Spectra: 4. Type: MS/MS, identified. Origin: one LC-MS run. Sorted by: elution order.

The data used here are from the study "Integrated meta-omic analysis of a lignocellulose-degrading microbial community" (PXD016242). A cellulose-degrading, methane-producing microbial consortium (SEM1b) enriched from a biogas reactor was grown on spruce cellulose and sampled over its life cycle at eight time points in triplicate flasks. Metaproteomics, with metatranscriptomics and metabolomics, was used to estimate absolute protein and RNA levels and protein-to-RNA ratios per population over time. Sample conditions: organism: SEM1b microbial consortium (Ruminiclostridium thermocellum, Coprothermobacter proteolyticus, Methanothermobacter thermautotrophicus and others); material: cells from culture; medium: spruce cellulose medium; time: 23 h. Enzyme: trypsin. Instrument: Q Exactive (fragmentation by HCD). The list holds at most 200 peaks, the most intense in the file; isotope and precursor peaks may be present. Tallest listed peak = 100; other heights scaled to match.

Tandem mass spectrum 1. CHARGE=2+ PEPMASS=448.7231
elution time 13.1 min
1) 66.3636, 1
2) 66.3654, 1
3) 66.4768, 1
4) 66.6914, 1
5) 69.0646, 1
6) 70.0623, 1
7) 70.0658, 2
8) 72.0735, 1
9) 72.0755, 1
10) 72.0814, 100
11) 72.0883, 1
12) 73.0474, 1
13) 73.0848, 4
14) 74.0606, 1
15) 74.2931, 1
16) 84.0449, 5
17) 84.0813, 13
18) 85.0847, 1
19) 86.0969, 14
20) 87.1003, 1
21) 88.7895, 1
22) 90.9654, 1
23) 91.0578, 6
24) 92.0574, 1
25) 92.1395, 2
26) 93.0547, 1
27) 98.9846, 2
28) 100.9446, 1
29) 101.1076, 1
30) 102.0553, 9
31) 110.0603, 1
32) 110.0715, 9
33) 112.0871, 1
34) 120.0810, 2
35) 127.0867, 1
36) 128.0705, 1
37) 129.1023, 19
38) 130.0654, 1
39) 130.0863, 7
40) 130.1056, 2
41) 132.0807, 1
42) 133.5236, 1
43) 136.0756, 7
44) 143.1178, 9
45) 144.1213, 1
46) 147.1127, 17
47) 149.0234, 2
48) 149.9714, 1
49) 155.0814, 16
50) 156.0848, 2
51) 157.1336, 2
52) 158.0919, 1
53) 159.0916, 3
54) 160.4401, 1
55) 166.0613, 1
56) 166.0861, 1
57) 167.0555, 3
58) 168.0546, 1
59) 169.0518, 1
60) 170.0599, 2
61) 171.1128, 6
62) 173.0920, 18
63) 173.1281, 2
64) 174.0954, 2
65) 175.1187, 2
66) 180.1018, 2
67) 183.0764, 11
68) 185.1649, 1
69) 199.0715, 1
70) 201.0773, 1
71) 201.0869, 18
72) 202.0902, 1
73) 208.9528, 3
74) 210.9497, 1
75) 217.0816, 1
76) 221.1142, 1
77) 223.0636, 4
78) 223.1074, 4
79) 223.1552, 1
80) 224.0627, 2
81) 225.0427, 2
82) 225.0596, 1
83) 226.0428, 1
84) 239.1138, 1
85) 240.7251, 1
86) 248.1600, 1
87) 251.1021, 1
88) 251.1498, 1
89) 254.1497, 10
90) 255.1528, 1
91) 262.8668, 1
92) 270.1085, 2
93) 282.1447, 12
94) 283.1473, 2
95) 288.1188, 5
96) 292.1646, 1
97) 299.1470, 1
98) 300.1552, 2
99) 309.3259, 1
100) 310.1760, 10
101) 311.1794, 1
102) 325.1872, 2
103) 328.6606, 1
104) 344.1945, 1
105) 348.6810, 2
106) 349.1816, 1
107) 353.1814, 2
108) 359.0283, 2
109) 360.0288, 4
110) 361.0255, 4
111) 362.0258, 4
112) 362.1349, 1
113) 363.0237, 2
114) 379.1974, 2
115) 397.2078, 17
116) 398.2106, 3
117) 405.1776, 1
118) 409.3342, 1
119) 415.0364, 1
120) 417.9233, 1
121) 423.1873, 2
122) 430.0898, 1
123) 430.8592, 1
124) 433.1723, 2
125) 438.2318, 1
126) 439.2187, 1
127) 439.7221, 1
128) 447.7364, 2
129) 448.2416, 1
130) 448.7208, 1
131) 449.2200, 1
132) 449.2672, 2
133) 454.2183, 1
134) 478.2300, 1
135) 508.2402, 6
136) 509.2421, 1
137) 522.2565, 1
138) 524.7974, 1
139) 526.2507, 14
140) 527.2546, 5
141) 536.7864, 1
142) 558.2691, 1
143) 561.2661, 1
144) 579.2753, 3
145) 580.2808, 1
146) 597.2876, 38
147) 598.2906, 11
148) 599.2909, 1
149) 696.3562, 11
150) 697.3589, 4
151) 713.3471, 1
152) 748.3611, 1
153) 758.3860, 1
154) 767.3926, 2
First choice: EAVAESYK
ID confidence: confident, 99%
Interpreted peaks: Imm-V at 72.0814 | Imm-V isotope at 73.0848 | Imm-E-18 at 84.0449 | Imm-K-17 at 84.0813 | Imm-K-17 isotope at 85.0847 | Imm-K at 101.1076 | a1 at 102.0553 | y1-18 at 129.1023 | y1-17 at 130.0863 | y1-18 isotope at 130.1056 | Imm-Y at 136.0756 | int. AV-28 at 143.1178 | int. AV-28 isotope at 144.1213 | y1 at 147.1127 | int. AV at 171.1128 | a2 at 173.0920 | a2 isotope at 174.0954 | b2-18 at 183.0764 | int. ES-18 at 199.0715 | b2 at 201.0869 | b2 isotope at 202.0902 | int. ES at 217.0816 | int. SY-28 at 223.1074 | int. SY at 251.1021 | int. AES-18 at 270.1085 | b3-18 at 282.1447 | b3-18 isotope at 283.1473 | int. AES at 288.1188 | y2-18 at 292.1646 | y5^2+ at 299.1470 | b3 at 300.1552 | y2 at 310.1760 | y2 isotope at 311.1794 | y6^2+ at 348.6810 | y6^2+ isotope at 349.1816 | b4-18 at 353.1814 | y3-18 at 379.1974 | y3 at 397.2078 | y3 isotope at 398.2106 | parent^2+ at 448.7208 | parent^2+ isotope at 449.2200 | y4-18 at 508.2402 | y4-18 isotope at 509.2421 | y4 at 526.2507 | y4 isotope at 527.2546 | y5-18 at 579.2753 | y5-18 isotope at 580.2808 | y5 at 597.2876 | y5 isotope at 598.2906 | y5 2nd isotope at 599.2909 | y6 at 696.3562 | y6 isotope at 697.3589 | y7 at 767.3926

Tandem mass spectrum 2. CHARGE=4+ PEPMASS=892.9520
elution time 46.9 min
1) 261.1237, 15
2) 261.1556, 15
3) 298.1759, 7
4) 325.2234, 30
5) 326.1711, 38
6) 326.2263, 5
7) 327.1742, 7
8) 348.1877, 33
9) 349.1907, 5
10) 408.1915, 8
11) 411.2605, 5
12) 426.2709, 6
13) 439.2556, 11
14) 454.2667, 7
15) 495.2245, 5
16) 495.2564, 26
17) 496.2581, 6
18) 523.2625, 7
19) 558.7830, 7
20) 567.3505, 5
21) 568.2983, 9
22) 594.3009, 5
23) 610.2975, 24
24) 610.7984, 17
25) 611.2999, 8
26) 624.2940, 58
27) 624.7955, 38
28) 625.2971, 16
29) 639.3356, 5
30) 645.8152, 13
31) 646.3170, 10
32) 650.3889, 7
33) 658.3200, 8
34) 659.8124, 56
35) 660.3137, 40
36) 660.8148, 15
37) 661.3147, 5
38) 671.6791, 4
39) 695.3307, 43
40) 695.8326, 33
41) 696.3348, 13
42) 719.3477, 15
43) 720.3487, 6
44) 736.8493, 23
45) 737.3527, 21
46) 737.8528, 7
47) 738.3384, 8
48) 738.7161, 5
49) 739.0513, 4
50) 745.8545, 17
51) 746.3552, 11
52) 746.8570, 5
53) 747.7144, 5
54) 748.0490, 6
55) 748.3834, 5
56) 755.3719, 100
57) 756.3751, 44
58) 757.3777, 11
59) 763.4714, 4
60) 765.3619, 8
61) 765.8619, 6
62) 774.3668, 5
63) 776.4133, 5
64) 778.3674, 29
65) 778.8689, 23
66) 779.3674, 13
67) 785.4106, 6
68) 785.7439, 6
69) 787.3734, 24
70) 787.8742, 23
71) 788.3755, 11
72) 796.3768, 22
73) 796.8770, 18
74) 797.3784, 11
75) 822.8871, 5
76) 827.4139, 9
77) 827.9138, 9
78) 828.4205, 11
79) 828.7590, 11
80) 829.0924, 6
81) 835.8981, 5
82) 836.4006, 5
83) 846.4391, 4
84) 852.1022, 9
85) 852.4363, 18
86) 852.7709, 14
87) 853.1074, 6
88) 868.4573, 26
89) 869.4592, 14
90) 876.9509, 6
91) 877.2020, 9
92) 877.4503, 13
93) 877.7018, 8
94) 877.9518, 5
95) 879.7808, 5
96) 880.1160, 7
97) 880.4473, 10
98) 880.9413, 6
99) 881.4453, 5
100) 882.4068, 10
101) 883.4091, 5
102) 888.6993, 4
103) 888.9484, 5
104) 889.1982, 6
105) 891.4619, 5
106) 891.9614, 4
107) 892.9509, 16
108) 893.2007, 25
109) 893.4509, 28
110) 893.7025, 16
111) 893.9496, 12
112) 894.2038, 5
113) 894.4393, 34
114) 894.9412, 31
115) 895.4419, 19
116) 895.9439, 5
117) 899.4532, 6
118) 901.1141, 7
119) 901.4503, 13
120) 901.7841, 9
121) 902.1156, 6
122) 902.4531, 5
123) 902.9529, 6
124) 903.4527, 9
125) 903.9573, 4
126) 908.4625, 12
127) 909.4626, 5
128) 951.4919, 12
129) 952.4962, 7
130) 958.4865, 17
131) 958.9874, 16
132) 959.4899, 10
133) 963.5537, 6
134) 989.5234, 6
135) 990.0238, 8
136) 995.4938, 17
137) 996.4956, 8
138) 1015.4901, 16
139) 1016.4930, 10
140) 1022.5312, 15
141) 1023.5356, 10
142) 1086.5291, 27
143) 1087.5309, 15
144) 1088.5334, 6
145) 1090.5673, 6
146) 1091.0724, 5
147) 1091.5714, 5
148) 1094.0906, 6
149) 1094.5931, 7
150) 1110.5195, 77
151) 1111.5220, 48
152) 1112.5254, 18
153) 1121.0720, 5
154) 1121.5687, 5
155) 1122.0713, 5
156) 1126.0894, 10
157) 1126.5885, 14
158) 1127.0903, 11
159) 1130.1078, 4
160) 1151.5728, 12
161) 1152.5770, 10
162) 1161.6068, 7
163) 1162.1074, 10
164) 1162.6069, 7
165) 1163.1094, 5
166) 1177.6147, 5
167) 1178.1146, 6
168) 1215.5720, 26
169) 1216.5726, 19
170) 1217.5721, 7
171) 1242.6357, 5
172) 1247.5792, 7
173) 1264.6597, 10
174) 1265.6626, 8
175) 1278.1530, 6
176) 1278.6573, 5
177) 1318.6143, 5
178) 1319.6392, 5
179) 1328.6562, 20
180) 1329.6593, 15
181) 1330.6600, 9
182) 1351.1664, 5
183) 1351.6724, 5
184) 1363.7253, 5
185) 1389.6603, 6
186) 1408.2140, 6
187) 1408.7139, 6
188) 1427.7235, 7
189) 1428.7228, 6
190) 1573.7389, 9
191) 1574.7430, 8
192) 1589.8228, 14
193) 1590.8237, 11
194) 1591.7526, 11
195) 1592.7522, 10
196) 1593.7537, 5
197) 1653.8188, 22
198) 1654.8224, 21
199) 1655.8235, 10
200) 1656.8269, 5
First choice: SDNRFVYLDHAATTPVKPEVLEAM[Oxidation]LPYFSNK
ID confidence: confident, 99%
Interpreted peaks: int. PY at 261.1237 | y2 at 261.1556 | int. TPV at 298.1759 | int. PVK at 325.2234 | int. PEV at 326.1711 | int. PVK isotope at 326.2263 | int. PEV isotope at 327.1742 | y3 at 348.1877 | y3 isotope at 349.1907 | int. PYF at 408.1915 | int. TPVK at 426.2709 | int. PEVL at 439.2556 | int. VKPE at 454.2667 | int. PYFS at 495.2245 | y4 at 495.2564 | y4 isotope at 496.2581 | int. PEVLE at 568.2983 | b10^2+ at 624.2940 | b10^2+ isotope at 624.7955 | b10^2+ 2nd isotope at 625.2971 | int. PEVLEA at 639.3356 | int. PVKPEV at 650.3889 | y5 at 658.3200 | b11^2+ at 659.8124 | b11^2+ isotope at 660.3137 | b11^2+ 2nd isotope at 660.8148 | b11^2+ 3rd isotope at 661.3147 | b18^3+ at 671.6791 | b12^2+ at 695.3307 | b12^2+ isotope at 695.8326 | b12^2+ 2nd isotope at 696.3348 | b6 at 719.3477 | b6 isotope at 720.3487 | b13-18^2+ at 736.8493 | b13-18^2+ isotope at 737.3527 | b13-18^2+ 2nd isotope at 737.8528 | y6-17 at 738.3384 | b13^2+ at 745.8545 | b13^2+ isotope at 746.3552 | b13^2+ 2nd isotope at 746.8570 | b20^3+ at 747.7144 | b20^3+ isotope at 748.0490 | b20^3+ 2nd isotope at 748.3834 | y6 at 755.3719 | y6 isotope at 756.3751 | y6 2nd isotope at 757.3777 | b21^3+ at 785.4106 | b21^3+ isotope at 785.7439 | b14-18^2+ at 787.3734 | b14-18^2+ isotope at 787.8742 | b14-18^2+ 2nd isotope at 788.3755 | b14^2+ at 796.3768 | b14^2+ isotope at 796.8770 | b14^2+ 2nd isotope at 797.3784 | y14^2+ at 827.4139 | y14^2+ isotope at 827.9138 | b22^3+ at 828.4205 | b22^3+ isotope at 828.7590 | b22^3+ 2nd isotope at 829.0924 | b15-18^2+ at 835.8981 | b15-18^2+ isotope at 836.4006 | b23^3+ at 852.1022 | b23^3+ isotope at 852.4363 | b23^3+ 2nd isotope at 852.7709 | b23^3+ 3rd isotope at 853.1074 | y7 at 868.4573 | y7 isotope at 869.4592 | parent-64^4+ at 876.9509 | parent-64^4+ isotope at 877.2020 | parent-64^4+ 2nd isotope at 877.4503 | parent-64^4+ 3rd isotope at 877.7018 | b7 at 882.4068 | b7 isotope at 883.4091 | parent-17^4+ at 888.6993 | parent-17^4+ isotope at 888.9484 | parent-17^4+ 2nd isotope at 889.1982 | parent^4+ at 892.9509 | parent^4+ isotope at 893.2007 | parent^4+ 2nd isotope at 893.4509 | parent^4+ 3rd isotope at 893.7025 | b24^3+ at 901.1141 | b24^3+ isotope at 901.4503 | b24^3+ 2nd isotope at 901.7841 | b24^3+ 3rd isotope at 902.1156 | y8-64 at 951.4919 | y8-64 isotope at 952.4962 | b17^2+ at 958.4865 | b17^2+ isotope at 958.9874 | b17^2+ 2nd isotope at 959.4899 | y17^2+ at 989.5234 | y17^2+ isotope at 990.0238 | b8 at 995.4938 | b8 isotope at 996.4956 | y8 at 1015.4901 | y8 isotope at 1016.4930 | y9-64 at 1022.5312 | y9-64 isotope at 1023.5356 | y9 at 1086.5291 | y9 isotope at 1087.5309 | y9 2nd isotope at 1088.5334 | y19^2+ at 1090.5673 | y19^2+ isotope at 1091.0724 | y19^2+ 2nd isotope at 1091.5714 | y20-64^2+ at 1094.0906 | y20-64^2+ isotope at 1094.5931 | b9 at 1110.5195 | b9 isotope at 1111.5220 | b9 2nd isotope at 1112.5254 | b20^2+ at 1121.0720 | b20^2+ isotope at 1121.5687 | b20^2+ 2nd isotope at 1122.0713 | y20^2+ at 1126.0894 | y20^2+ isotope at 1126.5885 | y20^2+ 2nd isotope at 1127.0903 | y10-64 at 1151.5728 | y10-64 isotope at 1152.5770 | y21^2+ at 1161.6068 | y21^2+ isotope at 1162.1074 | y21^2+ 2nd isotope at 1162.6069 | y21^2+ 3rd isotope at 1163.1094 | b21^2+ at 1177.6147 | b21^2+ isotope at 1178.1146 | y10 at 1215.5720 | y10 isotope at 1216.5726 | y10 2nd isotope at 1217.5721 | b10 at 1247.5792 | y11-64 at 1264.6597 | y11-64 isotope at 1265.6626 | b11 at 1318.6143 | y11 at 1328.6562 | y11 isotope at 1329.6593 | y11 2nd isotope at 1330.6600 | b24^2+ at 1351.1664 | b24^2+ isotope at 1351.6724 | y12-64 at 1363.7253 | b12 at 1389.6603 | y12 at 1427.7235 | y12 isotope at 1428.7228 | b14-18 at 1573.7389 | b14-18 isotope at 1574.7430 | y14-64 at 1589.8228 | y14-64 isotope at 1590.8237 | b14 at 1591.7526 | b14 isotope at 1592.7522 | b14 2nd isotope at 1593.7537 | y14 at 1653.8188 | y14 isotope at 1654.8224 | y14 2nd isotope at 1655.8235 | y14 3rd isotope at 1656.8269

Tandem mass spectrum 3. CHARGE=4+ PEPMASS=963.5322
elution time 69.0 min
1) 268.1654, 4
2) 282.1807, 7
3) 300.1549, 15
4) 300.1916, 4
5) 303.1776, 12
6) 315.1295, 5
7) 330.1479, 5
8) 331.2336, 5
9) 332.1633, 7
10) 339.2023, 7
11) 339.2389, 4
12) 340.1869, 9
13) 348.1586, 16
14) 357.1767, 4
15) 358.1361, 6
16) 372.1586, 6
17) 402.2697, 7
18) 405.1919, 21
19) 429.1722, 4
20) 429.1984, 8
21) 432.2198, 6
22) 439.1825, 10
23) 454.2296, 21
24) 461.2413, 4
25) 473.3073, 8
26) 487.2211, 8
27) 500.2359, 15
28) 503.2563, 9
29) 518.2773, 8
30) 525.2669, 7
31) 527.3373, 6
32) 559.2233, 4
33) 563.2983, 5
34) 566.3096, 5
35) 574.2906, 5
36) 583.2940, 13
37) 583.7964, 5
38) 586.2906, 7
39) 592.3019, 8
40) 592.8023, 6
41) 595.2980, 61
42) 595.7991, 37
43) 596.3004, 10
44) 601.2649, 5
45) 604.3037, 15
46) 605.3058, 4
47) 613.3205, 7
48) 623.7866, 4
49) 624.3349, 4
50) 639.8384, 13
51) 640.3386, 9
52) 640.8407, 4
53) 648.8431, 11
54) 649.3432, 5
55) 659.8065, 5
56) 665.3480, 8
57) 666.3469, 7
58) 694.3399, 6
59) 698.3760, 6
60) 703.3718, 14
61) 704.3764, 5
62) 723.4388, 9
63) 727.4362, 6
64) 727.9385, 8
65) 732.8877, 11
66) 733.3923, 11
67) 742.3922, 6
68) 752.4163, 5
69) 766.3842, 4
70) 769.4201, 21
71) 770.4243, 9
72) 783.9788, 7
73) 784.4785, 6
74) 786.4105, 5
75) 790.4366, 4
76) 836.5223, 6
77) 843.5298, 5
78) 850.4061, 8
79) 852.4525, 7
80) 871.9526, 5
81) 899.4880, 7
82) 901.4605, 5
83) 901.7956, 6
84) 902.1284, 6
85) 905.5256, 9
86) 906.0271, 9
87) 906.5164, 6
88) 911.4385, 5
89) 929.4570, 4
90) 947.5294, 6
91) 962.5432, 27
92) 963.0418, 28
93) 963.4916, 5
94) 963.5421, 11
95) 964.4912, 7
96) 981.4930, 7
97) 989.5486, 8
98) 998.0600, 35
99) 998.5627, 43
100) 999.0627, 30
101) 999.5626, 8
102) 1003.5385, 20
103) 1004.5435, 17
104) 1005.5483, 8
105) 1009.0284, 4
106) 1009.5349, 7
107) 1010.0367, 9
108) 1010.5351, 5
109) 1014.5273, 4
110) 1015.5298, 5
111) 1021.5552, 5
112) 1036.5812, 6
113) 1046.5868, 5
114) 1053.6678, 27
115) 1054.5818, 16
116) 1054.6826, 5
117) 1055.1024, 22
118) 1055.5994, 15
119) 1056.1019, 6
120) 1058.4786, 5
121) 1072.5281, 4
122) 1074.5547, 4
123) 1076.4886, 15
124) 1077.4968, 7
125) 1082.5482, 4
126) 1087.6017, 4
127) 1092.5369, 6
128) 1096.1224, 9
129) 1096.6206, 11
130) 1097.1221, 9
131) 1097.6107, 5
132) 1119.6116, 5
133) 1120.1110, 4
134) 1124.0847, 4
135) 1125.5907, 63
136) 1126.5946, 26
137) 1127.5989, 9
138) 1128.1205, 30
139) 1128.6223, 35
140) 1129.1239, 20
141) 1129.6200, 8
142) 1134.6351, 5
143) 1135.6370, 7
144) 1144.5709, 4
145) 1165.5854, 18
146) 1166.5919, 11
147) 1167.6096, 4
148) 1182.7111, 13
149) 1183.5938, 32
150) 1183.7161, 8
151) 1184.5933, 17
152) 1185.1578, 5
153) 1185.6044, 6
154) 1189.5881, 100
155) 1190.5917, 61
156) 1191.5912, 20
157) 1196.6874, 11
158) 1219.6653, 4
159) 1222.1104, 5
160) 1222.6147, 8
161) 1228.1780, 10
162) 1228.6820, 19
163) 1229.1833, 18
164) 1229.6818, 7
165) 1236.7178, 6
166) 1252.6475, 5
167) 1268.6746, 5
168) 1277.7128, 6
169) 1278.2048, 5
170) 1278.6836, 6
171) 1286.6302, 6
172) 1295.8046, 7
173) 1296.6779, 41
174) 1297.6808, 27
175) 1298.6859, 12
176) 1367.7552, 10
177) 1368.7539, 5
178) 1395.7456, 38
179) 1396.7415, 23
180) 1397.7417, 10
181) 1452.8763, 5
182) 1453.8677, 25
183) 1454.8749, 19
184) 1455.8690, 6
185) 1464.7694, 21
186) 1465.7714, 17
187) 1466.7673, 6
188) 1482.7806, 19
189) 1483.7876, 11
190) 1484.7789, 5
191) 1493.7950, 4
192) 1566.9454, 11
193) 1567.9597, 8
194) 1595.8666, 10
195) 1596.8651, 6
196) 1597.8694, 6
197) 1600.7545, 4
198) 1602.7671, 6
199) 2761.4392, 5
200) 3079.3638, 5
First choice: DLAEAIRPDTTLVSIMMANNEIGTIQPIKELAAIAK
ID confidence: fairly confident, 90%
Interpreted peaks: int. LVS-18 at 282.1807 | b3 at 300.1549 | int. LVS at 300.1916 | y3 at 331.2336 | int. SIM at 332.1633 | int. IQP at 339.2023 | int. PIK at 339.2389 | int. NEI at 357.1767 | int. NNE at 358.1361 | y4 at 402.2697 | int. ANNE at 429.1722 | b4 at 429.1984 | y5 at 473.3073 | b5 at 500.2359 | y10^2+ at 527.3373 | b11-18^2+ at 583.2940 | b11-18^2+ isotope at 583.7964 | b11^2+ at 592.3019 | b11^2+ isotope at 592.8023 | b6 at 613.3205 | b12-18^2+ at 639.8384 | b12-18^2+ isotope at 640.3386 | b12-18^2+ 2nd isotope at 640.8407 | b12^2+ at 648.8431 | b12^2+ isotope at 649.3432 | b13^2+ at 698.3760 | b14-18^2+ at 732.8877 | b14-18^2+ isotope at 733.3923 | b7 at 769.4201 | b7 isotope at 770.4243 | y22^3+ at 790.4366 | y8 at 843.5298 | b9 at 981.4930 | y10 at 1053.6678 | y20-17^2+ at 1054.5818 | b10 at 1082.5482 | y21-18^2+ at 1119.6116 | y21-18^2+ isotope at 1120.1110 | b11-18 at 1165.5854 | b11-18 isotope at 1166.5919 | b11 at 1183.5938 | b11 isotope at 1184.5933 | y22^2+ at 1185.1578 | b11 2nd isotope at 1185.6044 | y23-18^2+ at 1219.6653 | b12 at 1296.6779 | b12 isotope at 1297.6808 | b12 2nd isotope at 1298.6859 | a13 at 1367.7552 | a13 isotope at 1368.7539 | b13 at 1395.7456 | b13 isotope at 1396.7415 | b13 2nd isotope at 1397.7417 | y14 at 1452.8763 | b14-18 at 1464.7694 | b14-18 isotope at 1465.7714 | b14-18 2nd isotope at 1466.7673 | b14 at 1482.7806 | b14 isotope at 1483.7876 | b14 2nd isotope at 1484.7789 | b15 at 1595.8666 | b15 isotope at 1596.8651 | b15 2nd isotope at 1597.8694

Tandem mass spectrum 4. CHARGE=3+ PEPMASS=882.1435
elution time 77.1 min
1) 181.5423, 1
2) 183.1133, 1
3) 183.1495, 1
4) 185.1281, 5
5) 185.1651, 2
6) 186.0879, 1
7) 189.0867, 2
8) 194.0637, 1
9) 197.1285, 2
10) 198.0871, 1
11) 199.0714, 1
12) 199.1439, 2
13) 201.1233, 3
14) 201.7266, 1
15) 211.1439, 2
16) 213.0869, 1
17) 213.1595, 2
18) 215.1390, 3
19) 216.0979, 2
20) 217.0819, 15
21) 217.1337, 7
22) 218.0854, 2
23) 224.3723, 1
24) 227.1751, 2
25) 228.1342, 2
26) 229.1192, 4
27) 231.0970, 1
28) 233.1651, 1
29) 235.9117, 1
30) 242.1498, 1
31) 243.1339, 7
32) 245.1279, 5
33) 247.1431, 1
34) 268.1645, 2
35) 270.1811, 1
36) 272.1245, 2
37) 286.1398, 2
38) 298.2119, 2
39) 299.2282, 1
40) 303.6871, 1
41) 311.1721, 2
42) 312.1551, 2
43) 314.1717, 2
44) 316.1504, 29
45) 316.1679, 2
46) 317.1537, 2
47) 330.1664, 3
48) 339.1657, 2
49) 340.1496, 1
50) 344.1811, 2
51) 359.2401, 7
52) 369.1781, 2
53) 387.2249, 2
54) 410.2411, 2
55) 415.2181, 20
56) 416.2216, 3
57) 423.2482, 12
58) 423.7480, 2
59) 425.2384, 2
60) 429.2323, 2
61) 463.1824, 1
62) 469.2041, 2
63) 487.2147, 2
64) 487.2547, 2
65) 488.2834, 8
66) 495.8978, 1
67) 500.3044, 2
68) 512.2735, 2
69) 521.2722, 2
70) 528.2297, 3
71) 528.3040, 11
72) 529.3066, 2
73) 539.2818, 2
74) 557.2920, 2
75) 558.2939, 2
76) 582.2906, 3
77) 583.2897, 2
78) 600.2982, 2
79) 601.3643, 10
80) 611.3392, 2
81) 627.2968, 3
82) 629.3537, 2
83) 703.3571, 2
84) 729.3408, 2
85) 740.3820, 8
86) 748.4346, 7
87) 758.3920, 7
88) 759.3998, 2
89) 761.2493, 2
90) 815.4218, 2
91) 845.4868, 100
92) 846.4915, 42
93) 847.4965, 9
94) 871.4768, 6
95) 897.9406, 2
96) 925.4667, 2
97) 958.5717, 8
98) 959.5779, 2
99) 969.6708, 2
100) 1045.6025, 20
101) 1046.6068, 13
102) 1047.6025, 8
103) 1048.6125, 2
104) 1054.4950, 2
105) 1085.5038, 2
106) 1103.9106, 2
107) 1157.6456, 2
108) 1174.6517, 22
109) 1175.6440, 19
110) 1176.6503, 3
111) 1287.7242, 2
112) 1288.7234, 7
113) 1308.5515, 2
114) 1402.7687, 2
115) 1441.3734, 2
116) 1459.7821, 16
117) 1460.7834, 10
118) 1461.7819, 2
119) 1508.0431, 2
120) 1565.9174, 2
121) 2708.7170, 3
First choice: TDVVITEIGGTVGDIESLPFLEAIR
ID confidence: confident, 99%
Interpreted peaks: int. TV-18 at 183.1133 | int. LP-28 at 183.1495 | int. AI at 185.1281 | int. VI-28 at 185.1651 | a2 at 189.0867 | int. IT-18 at 197.1285 | int. GGT-18 at 198.0871 | b2-18 at 199.0714 | int. VV at 199.1439 | int. TV at 201.1233 | int. LP at 211.1439 | int. TE-18 at 213.0869 | int. VI at 213.1595 | int. IT at 215.1390 | int. GGT at 216.0979 | b2 at 217.0819 | int. PF-28 at 217.1337 | b2 isotope at 218.0854 | int. IGG at 228.1342 | int. DI at 229.1192 | int. TE at 231.0970 | int. EI at 243.1339 | int. PF at 245.1279 | int. VGD at 272.1245 | int. GDI at 286.1398 | int. IES-18 at 312.1551 | int. DVV at 314.1717 | b3 at 316.1504 | b3 isotope at 317.1537 | int. IES at 330.1664 | int. ITE at 344.1811 | y3 at 359.2401 | a4 at 387.2249 | b4 at 415.2181 | b4 isotope at 416.2216 | y7^2+ at 423.2482 | y7^2+ isotope at 423.7480 | int. PFLE at 487.2547 | y4 at 488.2834 | a5 at 500.3044 | b5 at 528.3040 | b5 isotope at 529.3066 | int. PFLEA at 558.2939 | y5 at 601.3643 | b6-18 at 611.3392 | b6 at 629.3537 | b7-18 at 740.3820 | y6 at 748.4346 | b7 at 758.3920 | b7 isotope at 759.3998 | y7 at 845.4868 | y7 isotope at 846.4915 | y7 2nd isotope at 847.4965 | b8 at 871.4768 | y8 at 958.5717 | y8 isotope at 959.5779 | y9 at 1045.6025 | y9 isotope at 1046.6068 | y9 2nd isotope at 1047.6025 | y9 3rd isotope at 1048.6125 | y10 at 1174.6517 | y11 at 1287.7242 | y12 at 1402.7687 | y13 at 1459.7821 | y13 isotope at 1460.7834 | y13 2nd isotope at 1461.7819